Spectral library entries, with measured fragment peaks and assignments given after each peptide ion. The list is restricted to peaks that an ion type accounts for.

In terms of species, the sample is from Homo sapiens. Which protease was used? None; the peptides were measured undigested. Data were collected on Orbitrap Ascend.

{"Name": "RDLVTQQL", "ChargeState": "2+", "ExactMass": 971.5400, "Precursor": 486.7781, "ions": [[201.124,11,"int(VT)"],[212.103,101,"int(TQ-H2O)"],[230.114,145,"int(TQ)"],[242.150,283,"y2-H2O"],[243.134,288,"y2-NH3"],[257.124,22,"int(QQ)"],[260.161,99,"y2"],[272.136,70,"b2"],[293.172,36,"b5 2+"],[357.201,22,"b6 2+"],[357.225,22,"a3"],[358.172,29,"int(TQQ)"],[370.208,32,"y3-H2O"],[371.192,44,"y3-NH3"],[385.220,209,"b3"],[388.220,11,"y3"],[412.221,11,"b7-H2O 2+"],[456.293,201,"a4"],[472.239,25,"y4-NH3"],[484.288,999,"b4"],[557.340,50,"a5"],[567.325,584,"b5-H2O"],[585.336,526,"b5"],[685.401,221,"a6"],[695.385,199,"b6-H2O"],[696.375,48,"b6-NH3"],[713.395,910,"b6"],[813.458,127,"a7"],[824.432,86,"b7-NH3"],[841.453,434,"b7"]]}
Posterior probability: 0.99

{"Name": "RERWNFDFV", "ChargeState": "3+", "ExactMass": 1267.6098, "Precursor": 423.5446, "ions": [[118.086,16,"y1"],[120.081,109,"immonium F"],[725.348,21,"b5-NH3"],[742.374,50,"b5"],[861.447,61,"a6"],[889.443,27,"b6"],[987.442,69,"b7-NH3"],[1004.469,999,"b7"],[1123.543,40,"a8"],[1133.528,11,"b8-H2O"],[1151.538,76,"b8"]]}
Posterior probability: 0.99

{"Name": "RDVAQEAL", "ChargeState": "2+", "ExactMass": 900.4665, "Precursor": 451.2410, "ions": [[132.102,248,"y1"],[203.139,154,"y2"],[255.109,15,"b2-NH3"],[272.136,31,"b2"],[371.204,84,"b3"],[414.247,30,"a4"],[442.241,286,"b4"],[542.305,67,"a5"],[570.300,454,"b5"],[671.348,266,"a6"],[682.318,56,"b6-NH3"],[699.343,999,"b6"],[742.386,139,"a7"],[770.379,251,"b7"]]}
Posterior probability: 0.98

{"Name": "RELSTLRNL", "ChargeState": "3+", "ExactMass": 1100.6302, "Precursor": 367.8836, "ions": [[132.102,403,"y1"],[246.146,40,"y2"],[286.151,999,"b2"],[371.240,346,"a3"],[385.219,56,"y3-NH3"],[399.235,420,"b3"],[402.246,589,"y3"],[458.272,50,"a4"],[468.257,588,"b4-H2O"],[476.771,52,"b8-H2O 2+"],[485.285,71,"int(TLRN)"],[485.778,208,"b8 2+"],[486.269,426,"b4"],[515.330,664,"y4"],[569.303,108,"b5-H2O"],[587.314,93,"b5"],[616.378,530,"y5"],[686.390,283,"y6-NH3"],[856.500,304,"b7"]]}
Posterior probability: 0.99

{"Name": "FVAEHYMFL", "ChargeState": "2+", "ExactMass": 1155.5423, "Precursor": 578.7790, "ions": [[120.081,999,"immonium F"],[132.102,94,"y1"],[136.076,360,"immonium Y"],[219.150,361,"a2"],[247.144,82,"b2"],[279.171,101,"y2"],[338.146,132,"int(AEH)"],[501.211,116,"int(AEHY)"],[584.282,55,"b5"],[747.346,142,"b6"],[878.384,261,"b7"],[910.413,210,"y7"],[1025.452,81,"b8"]]}
Posterior probability: 0.98